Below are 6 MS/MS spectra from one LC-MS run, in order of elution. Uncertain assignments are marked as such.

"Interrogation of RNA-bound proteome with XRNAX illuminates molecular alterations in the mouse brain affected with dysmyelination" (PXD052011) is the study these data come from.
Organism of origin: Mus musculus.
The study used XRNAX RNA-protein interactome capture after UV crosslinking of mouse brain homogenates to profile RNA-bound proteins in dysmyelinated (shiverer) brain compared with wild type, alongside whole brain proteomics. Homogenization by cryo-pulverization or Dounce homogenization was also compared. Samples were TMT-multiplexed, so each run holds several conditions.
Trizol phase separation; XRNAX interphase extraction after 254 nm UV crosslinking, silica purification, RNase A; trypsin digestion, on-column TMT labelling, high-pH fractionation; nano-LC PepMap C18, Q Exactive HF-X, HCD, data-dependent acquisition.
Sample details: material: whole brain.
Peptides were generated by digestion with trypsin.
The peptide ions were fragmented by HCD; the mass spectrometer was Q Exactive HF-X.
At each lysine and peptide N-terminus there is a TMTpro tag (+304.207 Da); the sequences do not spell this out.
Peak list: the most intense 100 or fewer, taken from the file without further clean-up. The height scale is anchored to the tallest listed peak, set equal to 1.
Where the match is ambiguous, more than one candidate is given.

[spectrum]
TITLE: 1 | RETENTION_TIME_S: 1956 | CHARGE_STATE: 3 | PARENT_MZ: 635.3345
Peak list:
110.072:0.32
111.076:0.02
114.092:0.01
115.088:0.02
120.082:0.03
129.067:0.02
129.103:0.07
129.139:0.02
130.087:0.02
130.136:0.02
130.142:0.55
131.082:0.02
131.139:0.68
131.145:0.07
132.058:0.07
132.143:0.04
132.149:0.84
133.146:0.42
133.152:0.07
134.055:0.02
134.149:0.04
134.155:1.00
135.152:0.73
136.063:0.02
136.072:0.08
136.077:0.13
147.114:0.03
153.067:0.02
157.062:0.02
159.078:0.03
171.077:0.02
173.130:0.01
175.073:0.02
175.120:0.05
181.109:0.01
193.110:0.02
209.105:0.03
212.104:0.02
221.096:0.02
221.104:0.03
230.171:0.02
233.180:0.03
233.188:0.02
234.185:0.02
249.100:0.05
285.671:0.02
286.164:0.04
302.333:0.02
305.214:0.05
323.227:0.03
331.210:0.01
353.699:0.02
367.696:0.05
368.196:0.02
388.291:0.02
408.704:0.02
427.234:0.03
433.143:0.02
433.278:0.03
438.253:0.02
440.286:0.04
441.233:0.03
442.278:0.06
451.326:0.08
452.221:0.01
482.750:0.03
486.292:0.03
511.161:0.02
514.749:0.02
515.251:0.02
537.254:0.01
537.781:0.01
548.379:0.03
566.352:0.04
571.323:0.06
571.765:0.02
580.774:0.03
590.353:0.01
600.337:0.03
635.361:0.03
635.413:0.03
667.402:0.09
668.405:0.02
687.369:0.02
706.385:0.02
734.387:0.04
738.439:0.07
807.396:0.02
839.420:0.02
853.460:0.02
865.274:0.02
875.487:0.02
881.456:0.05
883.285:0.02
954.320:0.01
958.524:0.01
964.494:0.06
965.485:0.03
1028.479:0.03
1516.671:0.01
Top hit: HEYFM(ox)HATDK picked at isotope +1 (prob. 0.99)
Order not fixed by the main ion series: none
Ion assignments: 451.326: y1+, 566.352: y2+, 667.402: y3+, 738.439: y4+, 438.253: y5++, 442.278: b1+, 571.323: b2+, 286.164: b2++, 734.387: b3+, 367.696: b3++, 881.456: b4+, 441.233: b4++, 514.749: b5++, 964.494: b5-CH4SO+, 706.385: a3+, 853.460: a4+, 181.109: int(HA-CO), 209.105: int(HA), 110.072: H immonium, 120.082: F immonium, 136.077: Y immonium, 129.139: reporter, 130.136: reporter, 130.142: reporter, 131.139: reporter, 131.145: reporter, 132.143: reporter, 132.149: reporter, 133.146: reporter, 133.152: reporter, 134.149: reporter, 134.155: reporter, 135.152: reporter, 111.076: H immonium iso1, 368.196: b3++ iso1, 515.251: b5++ iso1, 668.405: y3+ iso1

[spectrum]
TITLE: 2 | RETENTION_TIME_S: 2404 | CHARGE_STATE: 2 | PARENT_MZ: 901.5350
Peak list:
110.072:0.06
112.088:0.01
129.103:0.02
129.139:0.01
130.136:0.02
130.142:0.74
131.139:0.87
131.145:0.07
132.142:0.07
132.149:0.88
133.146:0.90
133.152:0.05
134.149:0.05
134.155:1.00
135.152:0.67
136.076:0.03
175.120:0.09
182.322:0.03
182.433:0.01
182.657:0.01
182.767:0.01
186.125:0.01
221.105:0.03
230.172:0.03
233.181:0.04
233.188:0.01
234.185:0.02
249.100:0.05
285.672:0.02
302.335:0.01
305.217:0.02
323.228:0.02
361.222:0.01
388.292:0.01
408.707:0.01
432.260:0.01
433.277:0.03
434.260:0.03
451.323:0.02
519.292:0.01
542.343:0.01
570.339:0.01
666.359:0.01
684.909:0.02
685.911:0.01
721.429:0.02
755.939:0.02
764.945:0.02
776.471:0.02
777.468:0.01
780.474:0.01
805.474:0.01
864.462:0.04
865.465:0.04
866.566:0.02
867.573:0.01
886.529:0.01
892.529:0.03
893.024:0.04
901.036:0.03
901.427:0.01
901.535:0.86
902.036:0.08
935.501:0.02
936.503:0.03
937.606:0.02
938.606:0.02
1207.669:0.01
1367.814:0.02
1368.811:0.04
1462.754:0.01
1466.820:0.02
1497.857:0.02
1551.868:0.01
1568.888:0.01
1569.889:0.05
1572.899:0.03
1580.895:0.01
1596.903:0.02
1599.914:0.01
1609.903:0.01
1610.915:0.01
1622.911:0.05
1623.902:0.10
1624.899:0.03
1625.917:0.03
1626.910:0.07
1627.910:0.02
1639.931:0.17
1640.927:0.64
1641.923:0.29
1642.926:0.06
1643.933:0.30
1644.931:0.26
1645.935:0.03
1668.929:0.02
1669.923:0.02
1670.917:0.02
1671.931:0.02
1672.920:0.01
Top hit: EKAPTFSASVR picked at isotope +1 (prob. 0.98)
Order not fixed by the main ion series: P4-T5, S9-V10
Ion assignments: 175.120: y1+, 361.222: y3+, 432.260: y4+, 519.292: y5+, 666.359: y6+, 864.462: y8+, 935.501: y9+, 1367.814: y10+, 434.260: b1+, 866.566: b2+, 937.606: b3+, 901.036: p++, 112.088: R-NH3 immonium, 305.217: whole tag, 129.139: reporter, 130.136: reporter, 130.142: reporter, 131.139: reporter, 131.145: reporter, 132.142: reporter, 132.149: reporter, 133.146: reporter, 133.152: reporter, 134.149: reporter, 134.155: reporter, 135.152: reporter, 865.465: y8+ iso1, 867.573: b2+ iso1, 901.535: p++ iso1, 902.036: p++ iso2, 936.503: y9+ iso1, 938.606: b3+ iso1, 1368.811: y10+ iso1

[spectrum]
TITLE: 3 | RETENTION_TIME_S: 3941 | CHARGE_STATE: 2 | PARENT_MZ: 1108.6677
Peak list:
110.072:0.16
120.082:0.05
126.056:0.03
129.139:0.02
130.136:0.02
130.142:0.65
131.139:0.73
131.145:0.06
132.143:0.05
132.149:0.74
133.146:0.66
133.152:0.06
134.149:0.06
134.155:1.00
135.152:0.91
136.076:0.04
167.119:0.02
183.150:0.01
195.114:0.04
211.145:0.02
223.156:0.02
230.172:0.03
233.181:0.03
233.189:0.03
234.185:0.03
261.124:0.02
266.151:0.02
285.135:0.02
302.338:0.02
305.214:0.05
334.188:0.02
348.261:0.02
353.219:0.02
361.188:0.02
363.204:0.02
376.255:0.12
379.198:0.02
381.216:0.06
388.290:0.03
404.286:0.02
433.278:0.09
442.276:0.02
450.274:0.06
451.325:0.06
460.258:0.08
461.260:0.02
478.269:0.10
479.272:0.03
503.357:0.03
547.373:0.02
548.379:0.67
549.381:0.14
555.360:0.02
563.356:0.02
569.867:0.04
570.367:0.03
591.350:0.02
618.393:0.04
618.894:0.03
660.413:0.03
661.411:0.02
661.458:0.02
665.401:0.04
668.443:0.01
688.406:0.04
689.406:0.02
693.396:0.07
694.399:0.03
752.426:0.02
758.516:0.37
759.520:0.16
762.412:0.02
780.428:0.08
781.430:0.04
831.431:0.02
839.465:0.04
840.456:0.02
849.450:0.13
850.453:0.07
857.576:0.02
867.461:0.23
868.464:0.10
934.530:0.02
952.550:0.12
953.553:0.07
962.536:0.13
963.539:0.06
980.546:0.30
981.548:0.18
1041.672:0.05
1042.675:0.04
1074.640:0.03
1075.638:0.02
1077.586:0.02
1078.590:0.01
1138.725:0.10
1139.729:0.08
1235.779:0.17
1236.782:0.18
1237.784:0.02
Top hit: AGPYSSLPPPSVPLPK picked at isotope +1 (prob. 0.99)
Order not fixed by the main ion series: P3-Y4, P10-V12
Ion assignments: 451.325: y1+, 548.379: y2+, 661.458: y3+, 758.516: y4+, 1041.672: y7+, 1138.725: y8+, 569.867: y8++, 1235.779: y9+, 618.393: y9++, 376.255: b1+, 433.278: b2+, 693.396: b4+, 780.428: b5+, 867.461: b6+, 980.546: b7+, 762.412: b5-H2O+, 849.450: b6-H2O+, 962.536: b7-H2O+, 348.261: a1+, 665.401: a4+, 839.465: a6+, 952.550: a7+, 167.119: int(PP-CO), 183.150: int(LP-CO), 195.114: int(PP), 211.145: int(LP), 261.124: int(PY), 379.198: int(PPPS), 381.216: int(PPSV), 478.269: int(PPPSV), 136.076: Y immonium, 129.139: reporter, 130.136: reporter, 130.142: reporter, 131.139: reporter, 131.145: reporter, 132.143: reporter, 132.149: reporter, 133.146: reporter, 133.152: reporter, 134.149: reporter, 134.155: reporter, 135.152: reporter, 479.272: int(PPPSV) iso1, 549.381: y2+ iso1, 570.367: y8++ iso1, 618.894: y9++ iso1, 694.399: b4+ iso1, 759.520: y4+ iso1, 781.430: b5+ iso1, 850.453: b6-H2O+ iso1, 868.464: b6+ iso1, 953.553: a7+ iso1, 963.539: b7-H2O+ iso1, 981.548: b7+ iso1, 1042.675: y7+ iso1, 1139.729: y8+ iso1, 1236.782: y9+ iso1, 1237.784: y9+ iso2

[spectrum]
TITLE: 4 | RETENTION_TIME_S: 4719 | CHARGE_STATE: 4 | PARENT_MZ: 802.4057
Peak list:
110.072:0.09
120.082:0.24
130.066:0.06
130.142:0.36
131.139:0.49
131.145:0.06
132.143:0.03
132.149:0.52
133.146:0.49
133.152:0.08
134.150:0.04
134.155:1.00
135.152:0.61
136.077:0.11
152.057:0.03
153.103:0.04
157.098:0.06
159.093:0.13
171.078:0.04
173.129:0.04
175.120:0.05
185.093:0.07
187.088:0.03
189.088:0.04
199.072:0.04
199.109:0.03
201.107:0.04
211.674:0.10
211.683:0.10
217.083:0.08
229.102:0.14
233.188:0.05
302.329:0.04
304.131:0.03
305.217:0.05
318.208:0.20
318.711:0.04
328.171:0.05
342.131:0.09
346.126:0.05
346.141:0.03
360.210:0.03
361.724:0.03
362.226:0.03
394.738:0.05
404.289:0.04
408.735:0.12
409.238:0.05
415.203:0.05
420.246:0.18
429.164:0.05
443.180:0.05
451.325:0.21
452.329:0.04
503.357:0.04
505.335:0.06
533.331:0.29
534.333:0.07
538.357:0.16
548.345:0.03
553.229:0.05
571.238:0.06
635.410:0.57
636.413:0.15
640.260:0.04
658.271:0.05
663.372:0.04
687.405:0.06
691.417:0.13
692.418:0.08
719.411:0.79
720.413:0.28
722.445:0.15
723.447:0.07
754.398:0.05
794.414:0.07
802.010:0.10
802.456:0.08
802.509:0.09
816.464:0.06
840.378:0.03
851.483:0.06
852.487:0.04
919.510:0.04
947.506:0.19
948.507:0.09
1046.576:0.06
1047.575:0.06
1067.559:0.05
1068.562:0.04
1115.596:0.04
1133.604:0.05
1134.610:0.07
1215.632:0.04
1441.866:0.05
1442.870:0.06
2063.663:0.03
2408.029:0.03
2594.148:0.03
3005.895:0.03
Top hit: DLWPMVSPEDTQ(deam)SLSFSEESPSK picked at isotope +1 (prob. 0.45) / DLWPMVSPEDTQSLSFSEESPSK picked at isotope +2 (prob. 0.45)
Ion assignments for the leading candidate: 451.325: y1+, 538.357: y2+, 635.410: y3+, 318.208: y3++, 722.445: y4+, 361.724: y4++, 851.483: y5+, 1067.559: y7+, 420.246: b1+, 533.331: b2+, 719.411: b3+, 816.464: b4+, 947.506: b5+, 1046.576: b6+, 1133.604: b7+, 1115.596: b7-H2O+, 505.335: a2+, 691.417: a3+, 919.510: a5+, 157.098: int(SP-CO), 185.093: int(SP), 189.088: int(DT-CO), 199.072: int(DT-H2O), 201.107: int(PM-CO), 217.083: int(DT), 229.102: int(PM), 328.171: int(PMV), 342.131: int(PED), 346.126: int(EDT), 415.203: int(PMVS), 429.164: int(SPED), 443.180: int(PEDT), 120.082: F immonium, 159.093: W immonium, 305.217: whole tag, 130.142: reporter, 131.139: reporter, 131.145: reporter, 132.143: reporter, 132.149: reporter, 133.146: reporter, 133.152: reporter, 134.150: reporter, 134.155: reporter, 135.152: reporter, 318.711: y3++ iso1, 362.226: y4++ iso1, 452.329: y1+ iso1, 534.333: b2+ iso1, 636.413: y3+ iso1, 692.418: a3+ iso1, 720.413: b3+ iso1, 723.447: y4+ iso1, 852.487: y5+ iso1, 948.507: b5+ iso1, 1047.575: b6+ iso1, 1068.562: y7+ iso1, 1134.610: b7+ iso1

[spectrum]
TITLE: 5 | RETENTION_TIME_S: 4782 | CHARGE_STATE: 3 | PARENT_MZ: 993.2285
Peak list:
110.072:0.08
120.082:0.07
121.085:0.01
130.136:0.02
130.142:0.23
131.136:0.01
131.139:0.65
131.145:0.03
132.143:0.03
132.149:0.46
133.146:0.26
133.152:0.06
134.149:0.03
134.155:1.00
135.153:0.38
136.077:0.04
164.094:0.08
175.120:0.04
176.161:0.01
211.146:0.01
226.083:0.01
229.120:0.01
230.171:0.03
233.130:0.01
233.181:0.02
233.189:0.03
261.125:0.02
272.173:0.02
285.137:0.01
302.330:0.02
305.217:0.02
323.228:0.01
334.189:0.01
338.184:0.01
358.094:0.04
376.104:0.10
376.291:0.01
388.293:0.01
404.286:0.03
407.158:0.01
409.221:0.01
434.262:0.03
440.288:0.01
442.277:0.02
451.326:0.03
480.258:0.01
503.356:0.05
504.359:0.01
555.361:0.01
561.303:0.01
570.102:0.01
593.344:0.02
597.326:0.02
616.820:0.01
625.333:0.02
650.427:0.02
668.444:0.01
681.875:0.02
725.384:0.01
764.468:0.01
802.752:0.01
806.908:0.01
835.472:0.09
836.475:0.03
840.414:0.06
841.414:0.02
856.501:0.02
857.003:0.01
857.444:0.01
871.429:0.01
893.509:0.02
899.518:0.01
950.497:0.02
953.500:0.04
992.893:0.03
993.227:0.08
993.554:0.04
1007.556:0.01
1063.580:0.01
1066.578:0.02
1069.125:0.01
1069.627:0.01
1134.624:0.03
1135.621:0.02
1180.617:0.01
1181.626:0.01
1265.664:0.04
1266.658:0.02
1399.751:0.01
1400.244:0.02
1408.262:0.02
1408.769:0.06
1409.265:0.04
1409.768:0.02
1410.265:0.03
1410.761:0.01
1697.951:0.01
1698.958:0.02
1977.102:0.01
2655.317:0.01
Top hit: EYQDLLNVKMALDIEIAAYR picked at isotope +1 (prob. 0.99)
Order not fixed by the main ion series: I14-E15
Ion assignments: 175.120: y1+, 338.184: y2+, 409.221: y3+, 480.258: y4+, 593.344: y5+, 835.472: y7+, 950.497: y8+, 1063.580: y9+, 1134.624: y10+, 1265.664: y11+, 1697.951: y12+, 1069.125: y16++, 434.262: b1+, 597.326: b2+, 725.384: b3+, 840.414: b4+, 953.500: b5+, 1066.578: b6+, 1180.617: b7+, 856.501: b9++, 992.893: p+++, 407.158: int(YQD), 440.288: int(LLNV), 136.077: Y immonium, 305.217: whole tag, 130.136: reporter, 130.142: reporter, 131.136: reporter, 131.139: reporter, 131.145: reporter, 132.143: reporter, 132.149: reporter, 133.146: reporter, 133.152: reporter, 134.149: reporter, 134.155: reporter, 135.153: reporter, 836.475: y7+ iso1, 841.414: b4+ iso1, 857.003: b9++ iso1, 993.227: p+++ iso1, 993.554: p+++ iso2, 1069.627: y16++ iso1, 1135.621: y10+ iso1, 1181.626: b7+ iso1, 1266.658: y11+ iso1, 1698.958: y12+ iso1

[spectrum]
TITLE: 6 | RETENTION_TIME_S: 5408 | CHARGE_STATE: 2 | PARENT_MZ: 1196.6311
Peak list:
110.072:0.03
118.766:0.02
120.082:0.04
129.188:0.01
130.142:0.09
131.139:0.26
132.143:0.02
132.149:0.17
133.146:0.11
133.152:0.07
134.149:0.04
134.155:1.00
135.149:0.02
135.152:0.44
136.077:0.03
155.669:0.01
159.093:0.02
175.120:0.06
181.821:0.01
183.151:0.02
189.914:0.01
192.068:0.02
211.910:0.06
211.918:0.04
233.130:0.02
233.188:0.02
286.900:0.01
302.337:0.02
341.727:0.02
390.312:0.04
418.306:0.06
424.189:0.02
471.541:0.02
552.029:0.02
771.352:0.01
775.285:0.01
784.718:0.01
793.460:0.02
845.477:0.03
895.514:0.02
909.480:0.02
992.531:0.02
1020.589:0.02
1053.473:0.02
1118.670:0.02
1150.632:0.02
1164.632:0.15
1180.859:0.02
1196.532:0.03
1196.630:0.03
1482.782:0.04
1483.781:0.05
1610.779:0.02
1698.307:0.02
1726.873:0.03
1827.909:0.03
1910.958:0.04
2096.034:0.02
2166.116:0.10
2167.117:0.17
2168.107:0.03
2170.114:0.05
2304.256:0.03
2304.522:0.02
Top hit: LM(ox)TQDFWEN(deam)LYQLTLR (prob. 0.35) / none of these (prob. 0.65)
Ion assignments: 175.120: y1+, 793.460: y6+, 1150.632: y9+, 1483.781: y11+, 1726.873: y13+, 1827.909: y14+, 418.306: b1+, 909.480: b5+, 1910.958: y15-CH4SO+, 845.477: b5-CH4SO+, 390.312: a1+, 1164.632: p-CH4SO++, 1196.630: p++, 120.082: F immonium, 136.077: Y immonium, 159.093: W immonium, 130.142: reporter, 131.139: reporter, 132.143: reporter, 132.149: reporter, 133.146: reporter, 133.152: reporter, 134.149: reporter, 134.155: reporter, 135.149: reporter, 135.152: reporter